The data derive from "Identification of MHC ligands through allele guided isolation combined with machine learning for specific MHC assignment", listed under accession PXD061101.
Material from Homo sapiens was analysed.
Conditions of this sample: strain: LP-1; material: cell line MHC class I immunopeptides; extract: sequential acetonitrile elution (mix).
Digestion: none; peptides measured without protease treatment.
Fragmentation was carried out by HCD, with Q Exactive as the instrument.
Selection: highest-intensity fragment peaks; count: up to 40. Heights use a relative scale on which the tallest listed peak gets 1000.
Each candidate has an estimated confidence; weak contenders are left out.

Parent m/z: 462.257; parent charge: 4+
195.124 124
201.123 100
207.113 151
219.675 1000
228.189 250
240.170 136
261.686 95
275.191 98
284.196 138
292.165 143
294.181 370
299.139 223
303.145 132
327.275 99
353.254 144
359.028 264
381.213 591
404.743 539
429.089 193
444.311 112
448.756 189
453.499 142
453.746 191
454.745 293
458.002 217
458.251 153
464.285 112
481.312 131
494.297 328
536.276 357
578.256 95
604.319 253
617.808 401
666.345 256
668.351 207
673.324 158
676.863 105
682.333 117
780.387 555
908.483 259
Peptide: KKLIEYYKNGDLSFK
ID confidence: 99%
PTMs: none
Matched intensity: 52%
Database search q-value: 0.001
Species: Homo sapiens
Neutral mass: 1844.999 Da
Order not shown by the fragments: K1-I4, G10-D11, F14-K15
What each peak is: 201.12 (LS internal), 240.17 (b2-17), 292.17 (YK internal), 294.18 (y2), 353.25 (b3-17), 381.21 (y3), 454.75 (y8(2+)), 458.00 (prec-17(4+)), 458.25 (prec-17(4+) M+1), 494.30 (y4), 536.28 (y9(2+)), 617.81 (y10(2+)), 666.35 (y6), 668.35 (b11-17(2+)), 673.32 (y11-18(2+)), 676.86 (b11(2+)), 682.33 (y11(2+)), 780.39 (y7), 908.48 (y8)